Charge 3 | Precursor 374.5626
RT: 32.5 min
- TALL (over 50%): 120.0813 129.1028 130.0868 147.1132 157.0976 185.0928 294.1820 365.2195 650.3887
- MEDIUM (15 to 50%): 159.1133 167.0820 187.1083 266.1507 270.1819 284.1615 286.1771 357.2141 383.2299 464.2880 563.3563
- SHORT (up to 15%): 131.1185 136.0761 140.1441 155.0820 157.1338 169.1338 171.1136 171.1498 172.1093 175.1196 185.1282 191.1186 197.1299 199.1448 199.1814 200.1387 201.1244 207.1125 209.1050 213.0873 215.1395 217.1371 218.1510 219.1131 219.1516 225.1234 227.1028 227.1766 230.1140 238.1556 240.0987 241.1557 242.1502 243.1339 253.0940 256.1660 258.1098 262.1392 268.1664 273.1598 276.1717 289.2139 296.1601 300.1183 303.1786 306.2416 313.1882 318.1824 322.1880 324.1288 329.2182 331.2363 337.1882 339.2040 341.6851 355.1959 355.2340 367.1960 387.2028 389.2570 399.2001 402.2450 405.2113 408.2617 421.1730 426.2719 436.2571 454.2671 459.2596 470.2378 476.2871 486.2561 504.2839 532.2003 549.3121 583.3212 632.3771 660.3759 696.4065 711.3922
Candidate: IQALLLAHDK
Certainty: 0.90
Chemical formula: C51H88N14O14
Monoisotopic mass: 1120.6604 Da
Precursor error: +4.9 ppm
Cleavages seen: 8 of 9
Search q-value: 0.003
Organism: Homo sapiens
Measured neutral mass: 1120.666 Da
Residues whose order the peaks leave open: I1-Q2
Identified fragments: [(147.1132, "y1+"), (262.1392, "y2+"), (399.2001, "y3+"), (470.2378, "y4+"), (583.3212, "y5+"), (696.4065, "y6+"), (294.1820, "y8+++"), (242.1502, "b2+"), (313.1882, "b3+"), (426.2719, "b4+"), (129.1028, "y1-H2O+"), (130.0868, "y1-NH3+"), (225.1234, "b2-NH3+"), (296.1601, "b3-NH3+"), (408.2617, "b4-H2O+")]

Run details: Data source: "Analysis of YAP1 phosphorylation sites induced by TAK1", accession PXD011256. The sample comes from Homo sapiens. Experimental condition: strain: HEK293T; material: cells; genotype: Flag-YAP with HA-TAK1 kinase-dead overexpression; extract: anti-Flag immunoprecipitate (YAP). The protease here was trypsin. Spectra were recorded on LTQ Orbitrap Elite using HCD fragmentation.